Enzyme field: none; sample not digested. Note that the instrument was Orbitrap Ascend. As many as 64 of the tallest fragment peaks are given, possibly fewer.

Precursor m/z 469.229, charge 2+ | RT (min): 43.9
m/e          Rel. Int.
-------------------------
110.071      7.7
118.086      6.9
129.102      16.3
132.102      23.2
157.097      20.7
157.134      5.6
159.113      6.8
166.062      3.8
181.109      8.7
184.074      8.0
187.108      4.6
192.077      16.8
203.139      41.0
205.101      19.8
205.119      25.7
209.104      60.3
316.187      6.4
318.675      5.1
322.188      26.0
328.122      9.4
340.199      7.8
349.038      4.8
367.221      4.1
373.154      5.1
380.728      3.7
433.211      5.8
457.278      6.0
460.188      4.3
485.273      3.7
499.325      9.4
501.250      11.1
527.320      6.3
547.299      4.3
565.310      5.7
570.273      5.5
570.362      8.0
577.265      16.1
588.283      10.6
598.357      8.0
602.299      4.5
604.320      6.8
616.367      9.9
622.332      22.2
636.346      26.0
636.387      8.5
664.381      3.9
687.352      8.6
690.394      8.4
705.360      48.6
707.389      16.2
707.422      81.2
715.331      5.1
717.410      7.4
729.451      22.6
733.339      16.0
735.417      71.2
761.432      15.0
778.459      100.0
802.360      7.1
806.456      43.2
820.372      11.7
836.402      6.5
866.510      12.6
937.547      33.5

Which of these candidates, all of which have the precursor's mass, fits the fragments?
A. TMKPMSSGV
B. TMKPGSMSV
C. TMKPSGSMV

(B)
How many b and y ions does each candidate match? 5 for A, 8 for B and 6 for C.

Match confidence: near certain, 99%
Assigned peaks: 118.086 -> y1, 187.108 -> y2-H2O, 205.101 -> a2, 205.119 -> y2, 577.265 -> y6, 602.299 -> b6, 687.352 -> y7-H2O, 705.360 -> y7, 715.331 -> b7-H2O, 733.339 -> b7, 802.360 -> b8-H2O, 820.372 -> b8, 836.402 -> y8
Likely interfering peptide: AHIKDAVAL, 2+, precursor 469.28. Ions: 132.102 -> y1, 203.139 -> y2, 209.104 -> b2, 322.188 -> b3, 565.310 -> b5, 616.367 -> y6, 636.346 -> b6, 729.451 -> y7, 735.417 -> b7, 806.456 -> b8, 866.510 -> y8